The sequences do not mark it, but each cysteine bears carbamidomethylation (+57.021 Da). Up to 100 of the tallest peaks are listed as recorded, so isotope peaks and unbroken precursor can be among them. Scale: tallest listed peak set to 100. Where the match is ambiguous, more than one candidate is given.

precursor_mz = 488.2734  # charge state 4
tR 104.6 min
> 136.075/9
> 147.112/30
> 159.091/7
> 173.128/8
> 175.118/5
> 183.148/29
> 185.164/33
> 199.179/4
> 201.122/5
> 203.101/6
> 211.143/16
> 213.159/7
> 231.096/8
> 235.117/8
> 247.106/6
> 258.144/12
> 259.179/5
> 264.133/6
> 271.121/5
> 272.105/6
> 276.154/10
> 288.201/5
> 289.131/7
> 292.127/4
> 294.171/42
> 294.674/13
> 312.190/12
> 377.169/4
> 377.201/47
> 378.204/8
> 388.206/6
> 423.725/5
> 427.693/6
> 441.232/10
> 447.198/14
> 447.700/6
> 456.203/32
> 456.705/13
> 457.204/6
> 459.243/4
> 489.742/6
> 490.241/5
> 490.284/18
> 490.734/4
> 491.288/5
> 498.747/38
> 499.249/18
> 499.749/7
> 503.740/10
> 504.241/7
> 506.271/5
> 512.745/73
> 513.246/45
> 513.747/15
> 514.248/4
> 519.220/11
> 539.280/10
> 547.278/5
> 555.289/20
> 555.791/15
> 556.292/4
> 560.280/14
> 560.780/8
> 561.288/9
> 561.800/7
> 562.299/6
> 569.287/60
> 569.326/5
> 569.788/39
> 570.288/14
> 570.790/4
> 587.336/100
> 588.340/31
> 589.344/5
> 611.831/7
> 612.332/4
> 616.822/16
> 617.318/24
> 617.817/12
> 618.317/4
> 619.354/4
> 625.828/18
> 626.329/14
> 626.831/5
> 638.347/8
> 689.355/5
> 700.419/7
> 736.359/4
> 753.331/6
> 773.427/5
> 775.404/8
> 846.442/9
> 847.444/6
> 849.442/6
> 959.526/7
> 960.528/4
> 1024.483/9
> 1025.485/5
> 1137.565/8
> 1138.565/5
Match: CKTEPHTGLLLLPITEK
Assignment confidence: near certain
PTMs: only the fixed ones
Molecular formula: C87H148N22O26S
Calculated monoisotopic mass: 1949.0656 Da
Intensity explained: 73%
Backbone bonds with an ion: 13 of 16
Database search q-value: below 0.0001
From protein: Desmoplakin b (LOC115591463, A0A671W225)
Organism: Sparus aurata
Precursor neutral mass: 1949.064 Da
Stretches of unproven order: C1-K2, T3-E4, P5-H6
Fragment annotation:
mz,ion
147.112,y1
183.148,int(LP-28)
203.101,int(TE-28)
211.143,int(LP)
231.096,int(TE)
235.117,int(PH)
258.144,y2-18
271.121,b2-18
272.105,b2-17
276.154,y2
289.131,b2
294.171,y5^2
294.674,y5^2 13C
312.190,int(PIT)
377.169,b6^2
377.201,y3
378.204,y3 13C
427.693,b7^2
441.232,int(PITE)
447.198,b8-18^2
447.700,b8-18^2 13C
456.203,b8^2
456.705,b8^2 13C
457.204,b8^2 13C2
490.284,y4
491.288,y4 13C
503.740,b9-18^2
504.241,b9-18^2 13C
506.271,int(PHTGL)
512.745,b9^2
513.246,b9^2 13C
513.747,b9^2 13C2
514.248,b9^2 13C3
519.220,b4
560.280,b10-18^2
560.780,b10-18^2 13C
569.287,b10^2
569.326,y5-18
569.788,b10^2 13C
570.288,b10^2 13C2
570.790,b10^2 13C3
587.336,y5
588.340,y5 13C
589.344,y5 13C2
616.822,b11-18^2
617.318,b11-17^2
617.817,b11-17^2 13C
618.317,b11-17^2 13C2
619.354,int(PHTGLL)
625.828,b11^2
626.329,b11^2 13C
626.831,b11^2 13C2
700.419,y6
753.331,b6
1024.483,b9
1025.485,b9 13C
1137.565,b10
1138.565,b10 13C

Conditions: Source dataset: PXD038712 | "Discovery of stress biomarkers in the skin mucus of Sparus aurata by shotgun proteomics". Taxon: Sparus aurata. The sample: material: skin mucus; treatment: hypoxia. The digestion used trypsin. Mass spectrometer used: Q Exactive.